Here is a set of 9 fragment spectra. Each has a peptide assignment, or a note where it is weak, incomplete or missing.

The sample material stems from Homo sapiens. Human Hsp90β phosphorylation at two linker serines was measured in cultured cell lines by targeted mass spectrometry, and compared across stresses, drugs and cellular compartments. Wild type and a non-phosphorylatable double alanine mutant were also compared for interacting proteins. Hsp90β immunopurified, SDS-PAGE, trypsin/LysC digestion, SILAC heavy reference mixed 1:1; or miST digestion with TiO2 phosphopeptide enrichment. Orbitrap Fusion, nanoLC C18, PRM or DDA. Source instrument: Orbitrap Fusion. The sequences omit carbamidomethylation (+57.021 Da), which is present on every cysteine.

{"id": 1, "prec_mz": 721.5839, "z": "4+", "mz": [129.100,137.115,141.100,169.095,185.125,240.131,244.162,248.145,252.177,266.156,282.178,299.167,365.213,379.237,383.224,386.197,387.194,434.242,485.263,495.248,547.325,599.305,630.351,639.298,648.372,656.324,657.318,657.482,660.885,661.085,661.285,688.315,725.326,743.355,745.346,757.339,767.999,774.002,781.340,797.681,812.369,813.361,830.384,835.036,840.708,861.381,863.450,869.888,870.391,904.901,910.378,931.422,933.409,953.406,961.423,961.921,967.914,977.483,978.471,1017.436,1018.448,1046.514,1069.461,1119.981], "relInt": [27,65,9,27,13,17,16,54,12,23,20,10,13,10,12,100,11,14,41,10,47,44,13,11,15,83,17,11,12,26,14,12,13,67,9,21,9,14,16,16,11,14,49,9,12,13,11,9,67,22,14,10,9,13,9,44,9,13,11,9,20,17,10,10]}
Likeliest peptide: K(+8)EPAITSQNS(ph)PEAR(+10)EESTSSGNVSNR(+10) (0.99)
Modifications: a heavy SILAC label on K1, phosphorylation on S10, a heavy SILAC label on R14 and a heavy SILAC label on R26; Monoisotopic mass: 2882.3038 Da; Source protein: Transcription elongation factor A protein 1 (TCEA1, P23193)
Explained peaks: 141.100 (int PA-CO), 169.095 (int PA), 185.125 (y1), 248.145 (b2-H2O), 266.156 (b2), 282.178 (int PAI), 299.167 (y2), 383.224 (int PAIT), 386.197 (y3), 387.194 (y3 iso1), 434.242 (b4), 485.263 (y4), 547.325 (b5), 599.305 (y5), 630.351 (b6-H2O), 639.298 (y6-NH3), 648.372 (b6), 656.324 (y6), 657.318 (y6 iso1), 743.355 (y7), 757.339 (y14²⁺), 812.369 (y8-H2O), 813.361 (y8-NH3), 830.384 (y8), 861.381 (y16-H2O²⁺), 863.450 (b8), 870.391 (y16²⁺), 904.901 (y17-H3PO4²⁺), 931.422 (y9), 933.409 (b16²⁺), 961.921 (y18-H3PO4²⁺), 967.914 (b17-H2O²⁺), 978.471 (b18-H3PO4²⁺), 1018.448 (y10), 1046.514 (b10-H3PO4), 1069.461 (y20-H3PO4²⁺), 1119.981 (y21-H3PO4²⁺)

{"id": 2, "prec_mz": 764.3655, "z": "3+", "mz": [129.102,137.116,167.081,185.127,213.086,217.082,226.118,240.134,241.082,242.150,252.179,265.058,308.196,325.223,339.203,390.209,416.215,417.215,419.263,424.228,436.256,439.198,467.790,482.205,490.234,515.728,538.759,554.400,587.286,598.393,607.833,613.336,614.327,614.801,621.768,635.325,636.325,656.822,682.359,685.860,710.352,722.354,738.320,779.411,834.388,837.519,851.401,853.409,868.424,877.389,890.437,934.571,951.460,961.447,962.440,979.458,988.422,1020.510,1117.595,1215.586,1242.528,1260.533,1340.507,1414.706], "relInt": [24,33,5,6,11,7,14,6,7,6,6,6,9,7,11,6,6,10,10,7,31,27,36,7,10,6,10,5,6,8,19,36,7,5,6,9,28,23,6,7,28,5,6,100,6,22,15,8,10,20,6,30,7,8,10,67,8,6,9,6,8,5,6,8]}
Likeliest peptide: LQQQHSEQPPLQPS(ph)PVMTR(+10) (0.99)
Modifications: phosphorylation on S14 and a heavy SILAC label on R19; Monoisotopic mass: 2290.0805 Da; Source protein: Torsin-1A-interacting protein 1 (TOR1AIP1, Q5JTV8)
Explained peaks: 185.127 (y1), 217.082 (int SE), 226.118 (int QP), 242.150 (b2), 265.058 (int PS(ph)), 308.196 (int PPL), 339.203 (int PLQ), 390.209 (y7-H3PO4²⁺), 417.215 (y3), 436.256 (int QPPL), 439.198 (y7²⁺), 482.205 (int QHSE), 490.234 (b8²⁺), 538.759 (b9²⁺), 587.286 (b10²⁺), 607.833 (y11-H3PO4²⁺), 613.336 (y5), 635.325 (b5), 656.822 (y11²⁺), 682.359 (y6-H3PO4), 722.354 (b6), 779.411 (y7-H3PO4), 851.401 (b7), 877.389 (y7), 951.460 (a8), 961.447 (y16²⁺), 962.440 (b8-NH3), 979.458 (b8), 988.422 (y8-NH3), 1215.586 (y10), 1414.706 (b12)

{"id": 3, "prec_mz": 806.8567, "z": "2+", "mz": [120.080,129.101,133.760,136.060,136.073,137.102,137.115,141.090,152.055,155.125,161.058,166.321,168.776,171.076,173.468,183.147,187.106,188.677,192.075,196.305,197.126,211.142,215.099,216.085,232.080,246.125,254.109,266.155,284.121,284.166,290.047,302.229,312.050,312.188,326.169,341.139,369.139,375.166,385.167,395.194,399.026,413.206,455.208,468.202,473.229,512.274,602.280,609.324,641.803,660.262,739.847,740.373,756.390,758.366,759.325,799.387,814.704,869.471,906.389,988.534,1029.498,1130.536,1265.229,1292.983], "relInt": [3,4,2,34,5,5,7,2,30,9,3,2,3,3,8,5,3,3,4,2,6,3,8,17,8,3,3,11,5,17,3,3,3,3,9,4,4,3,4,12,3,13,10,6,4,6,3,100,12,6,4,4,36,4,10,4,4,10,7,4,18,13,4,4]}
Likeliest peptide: VDS(ph)TTCLFPVEEK(+8) (0.90); alternatively VDST(ph)TCLFPVEEK(+8) (0.05)
The fragments leave the site open.
Modifications: phosphorylation on S3 and a heavy SILAC label on K13; Monoisotopic mass: 1611.6983 Da; Source protein: Glutamine--fructose-6-phosphate aminotransferase [isomerizing] 1 (GFPT1, Q06210)
Explained peaks (top candidate): 120.080 (imm F), 137.115 (y1-H2O), 155.125 (y1), 187.106 (a2), 197.126 (int PV), 215.099 (b2), 266.155 (y2-H2O), 284.121 (b3-H3PO4), 284.166 (y2), 326.169 (int PVE), 375.166 (int TCL), 385.167 (b4-H3PO4), 395.194 (y3-H2O), 413.206 (y3), 455.208 (int PVEE), 473.229 (int FPVE), 512.274 (y4), 609.324 (y5), 756.390 (y6), 759.325 (b7-H3PO4), 869.471 (y7), 906.389 (b8-H3PO4), 1029.498 (y8), 1130.536 (y9)

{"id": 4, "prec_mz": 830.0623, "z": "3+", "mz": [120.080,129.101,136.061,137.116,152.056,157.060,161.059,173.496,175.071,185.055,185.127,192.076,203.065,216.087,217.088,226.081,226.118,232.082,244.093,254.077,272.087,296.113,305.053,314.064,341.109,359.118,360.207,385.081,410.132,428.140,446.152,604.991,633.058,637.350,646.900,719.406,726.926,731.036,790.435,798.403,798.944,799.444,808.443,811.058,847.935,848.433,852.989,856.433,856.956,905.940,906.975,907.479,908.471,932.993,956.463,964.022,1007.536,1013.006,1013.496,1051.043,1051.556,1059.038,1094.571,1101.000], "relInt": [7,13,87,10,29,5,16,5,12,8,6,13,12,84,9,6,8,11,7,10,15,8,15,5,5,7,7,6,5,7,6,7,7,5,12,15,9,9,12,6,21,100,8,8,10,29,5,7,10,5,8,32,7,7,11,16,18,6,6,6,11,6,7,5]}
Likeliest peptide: unidentified

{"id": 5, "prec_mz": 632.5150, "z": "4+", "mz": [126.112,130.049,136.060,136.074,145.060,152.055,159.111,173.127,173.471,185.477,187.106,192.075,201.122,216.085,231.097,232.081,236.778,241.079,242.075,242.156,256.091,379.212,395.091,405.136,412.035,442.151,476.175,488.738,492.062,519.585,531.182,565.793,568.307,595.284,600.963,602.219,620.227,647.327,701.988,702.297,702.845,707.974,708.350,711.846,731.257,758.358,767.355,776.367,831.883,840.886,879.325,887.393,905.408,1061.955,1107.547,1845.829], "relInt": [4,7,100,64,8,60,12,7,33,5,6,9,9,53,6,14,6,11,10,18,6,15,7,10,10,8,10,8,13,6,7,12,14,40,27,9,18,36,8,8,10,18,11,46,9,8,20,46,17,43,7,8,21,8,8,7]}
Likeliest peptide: GSYGS(ph)DAEEEEYR(+10)QQLSEHSK(+8) (0.80); alternatively GS(ph)YGSDAEEEEYR(+10)QQLSEHSK(+8) (0.20)
The fragments leave the site open.
Source protein: Tight junction protein 2 (TJP2, Q9UDY2)
Explained peaks (top candidate): 136.074 (imm Y), 145.060 (b2), 173.127 (int LS-CO), 201.122 (int LS), 242.156 (y2), 379.212 (y3), 565.793 (y9²⁺), 595.284 (y5), 647.327 (y10²⁺), 702.845 (y11-H2O²⁺), 711.846 (y11²⁺), 767.355 (y12-H2O²⁺), 776.367 (y12²⁺), 831.883 (y13-H2O²⁺), 840.886 (y13²⁺), 905.408 (y14²⁺)

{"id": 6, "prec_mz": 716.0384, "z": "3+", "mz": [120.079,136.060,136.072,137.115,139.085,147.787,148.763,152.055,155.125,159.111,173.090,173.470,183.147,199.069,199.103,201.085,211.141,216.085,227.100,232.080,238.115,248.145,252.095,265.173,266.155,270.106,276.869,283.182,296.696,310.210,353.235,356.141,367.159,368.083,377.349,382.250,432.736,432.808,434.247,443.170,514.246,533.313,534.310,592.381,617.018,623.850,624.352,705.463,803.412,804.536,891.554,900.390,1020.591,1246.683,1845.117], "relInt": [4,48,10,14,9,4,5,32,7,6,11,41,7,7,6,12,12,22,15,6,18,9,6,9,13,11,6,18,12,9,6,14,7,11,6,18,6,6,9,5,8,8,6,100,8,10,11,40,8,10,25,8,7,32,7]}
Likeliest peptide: AES(ph)PAEK(+8)VPEESVLPLVQK(+8) (0.99)
Modifications: phosphorylation on S3, a heavy SILAC label on K7 and a heavy SILAC label on K19; Monoisotopic mass: 2145.0941 Da; Source protein: Apoptotic chromatin condensation inducer in the nucleus (ACIN1, Q9UKV3)
Explained peaks: 137.115 (y1-H2O), 155.125 (y1), 173.090 (a2), 183.147 (int LP-CO), 199.103 (int PE-CO), 201.085 (b2), 211.141 (int LP), 227.100 (int PE), 265.173 (y2-H2O), 266.155 (y2-NH3), 270.106 (b3-H3PO4), 283.182 (y2), 296.696 (y5²⁺), 310.210 (int VLP), 353.235 (y6²⁺), 356.141 (int PEE), 367.159 (b4-H3PO4), 368.083 (b3), 382.250 (y3), 434.247 (int PAEK(+8)), 443.170 (int PEES), 533.313 (int PAEK(+8)V), 534.310 (int PAEK(+8)V iso1), 592.381 (y5), 623.850 (y11²⁺), 624.352 (y11²⁺ iso1), 705.463 (y6), 804.536 (y7), 891.554 (y8), 900.390 (b8), 1020.591 (y9), 1246.683 (y11)

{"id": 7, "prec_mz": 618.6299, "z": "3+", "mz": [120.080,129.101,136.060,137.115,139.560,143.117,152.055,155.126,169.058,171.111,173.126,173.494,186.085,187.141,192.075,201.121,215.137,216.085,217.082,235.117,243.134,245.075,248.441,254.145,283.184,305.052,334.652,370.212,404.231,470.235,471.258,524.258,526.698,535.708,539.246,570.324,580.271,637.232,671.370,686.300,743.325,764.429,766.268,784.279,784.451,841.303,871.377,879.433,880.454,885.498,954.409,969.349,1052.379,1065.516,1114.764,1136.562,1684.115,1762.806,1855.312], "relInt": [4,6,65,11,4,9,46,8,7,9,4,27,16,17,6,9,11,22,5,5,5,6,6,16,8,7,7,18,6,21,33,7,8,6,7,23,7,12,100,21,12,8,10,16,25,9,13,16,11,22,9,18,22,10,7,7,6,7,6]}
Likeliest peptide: R(+10)SS(ph)FSEGQTLTVTSGAK(+8) (0.80); alternatively R(+10)S(ph)SFSEGQTLTVTSGAK(+8) (0.15)
The fragments leave the site open.
Source protein: Run domain Beclin-1-interacting and cysteine-rich domain-containing protein (RUBCN, Q92622)
Explained peaks (top candidate): 120.080 (imm F), 137.115 (y1-H2O), 155.126 (y1), 173.126 (int TV-CO), 186.085 (int GQ), 187.141 (int TL-CO), 201.121 (int TV), 215.137 (int TL), 217.082 (int SE), 254.145 (b2), 283.184 (y3), 370.212 (y4), 470.235 (b4-H3PO4), 471.258 (y5), 526.698 (b9-H2O²⁺), 535.708 (b9²⁺), 570.324 (y6), 637.232 (b5-H2O), 671.370 (y7), 686.300 (b6-H3PO4), 743.325 (b7-H3PO4), 766.268 (b6-H2O), 784.279 (b6), 784.451 (y8), 841.303 (b7), 871.377 (b8-H3PO4), 885.498 (y9), 969.349 (b8), 1052.379 (b9-H2O)

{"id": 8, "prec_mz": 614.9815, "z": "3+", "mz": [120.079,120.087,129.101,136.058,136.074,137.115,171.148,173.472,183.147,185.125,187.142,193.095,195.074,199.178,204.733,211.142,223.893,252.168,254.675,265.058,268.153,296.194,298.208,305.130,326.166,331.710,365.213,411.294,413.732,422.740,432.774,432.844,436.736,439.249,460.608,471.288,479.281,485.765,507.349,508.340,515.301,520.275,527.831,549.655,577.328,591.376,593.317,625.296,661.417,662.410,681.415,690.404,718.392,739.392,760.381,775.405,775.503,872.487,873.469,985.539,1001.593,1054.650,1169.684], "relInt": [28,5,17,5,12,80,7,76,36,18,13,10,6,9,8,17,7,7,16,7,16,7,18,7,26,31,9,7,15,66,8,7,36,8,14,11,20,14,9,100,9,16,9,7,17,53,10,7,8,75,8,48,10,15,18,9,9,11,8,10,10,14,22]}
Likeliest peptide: K(+8)MPLDLS(ph)PLAT(ph)PIIR(+10) (0.99)
Modifications: a heavy SILAC label on K1, phosphorylation on S7, phosphorylation on T11 and a heavy SILAC label on R15; Monoisotopic mass: 1841.9246 Da; Source protein: Cyclic AMP-dependent transcription factor ATF-2 (ATF2, P15336)
Explained peaks: 183.147 (int PL-CO), 185.125 (y1), 211.142 (int PL), 254.675 (y4²⁺), 265.058 (int S(ph)P), 268.153 (b2), 296.194 (y5-H3PO4²⁺), 298.208 (y2), 326.166 (int PLD), 331.710 (y6-H3PO4²⁺), 365.213 (b3), 411.294 (y3), 436.736 (b8-H3PO4²⁺), 439.249 (int PLDL), 485.765 (y8²⁺), 508.340 (y4), 520.275 (y9-H3PO4²⁺), 591.376 (y5-H3PO4), 593.317 (b5), 662.410 (y6-H3PO4), 739.392 (y13-H3PO4²⁺), 760.381 (y6), 775.405 (b7-H3PO4), 775.503 (y7-H3PO4), 872.487 (b8-H3PO4), 873.469 (y7), 985.539 (b9-H3PO4)

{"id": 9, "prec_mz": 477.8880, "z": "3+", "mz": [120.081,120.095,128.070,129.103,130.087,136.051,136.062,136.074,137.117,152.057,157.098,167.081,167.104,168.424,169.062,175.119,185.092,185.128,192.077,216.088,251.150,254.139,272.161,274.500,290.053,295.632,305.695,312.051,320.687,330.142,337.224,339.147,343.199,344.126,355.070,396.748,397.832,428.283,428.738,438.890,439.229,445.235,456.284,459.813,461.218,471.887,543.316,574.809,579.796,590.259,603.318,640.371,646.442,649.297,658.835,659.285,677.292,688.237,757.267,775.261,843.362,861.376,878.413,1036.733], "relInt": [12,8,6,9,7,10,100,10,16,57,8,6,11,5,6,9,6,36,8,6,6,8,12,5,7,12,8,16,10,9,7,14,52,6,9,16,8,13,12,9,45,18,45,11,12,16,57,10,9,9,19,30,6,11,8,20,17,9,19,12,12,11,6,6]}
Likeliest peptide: QGSGR(+10)ES(ph)PSLASR(+10) (0.55); alternatively QGS(ph)GR(+10)ESPSLASR(+10) (0.45)
The fragments leave the site open.
Source protein: Ataxin-2-like protein (ATXN2L, Q8WWM7)
Explained peaks (top candidate): 128.070 (y2-NH3²⁺), 169.062 (b2-NH3), 185.128 (y1), 272.161 (y2), 320.687 (y6²⁺), 330.142 (b4), 343.199 (y3), 445.235 (precursor-H3PO4³⁺), 456.284 (y4), 471.887 (precursor-H2O³⁺), 543.316 (y5), 574.809 (y11-H3PO4²⁺), 603.318 (y12-H3PO4²⁺), 640.371 (y6), 775.261 (b7-NH3), 878.413 (b9-H3PO4)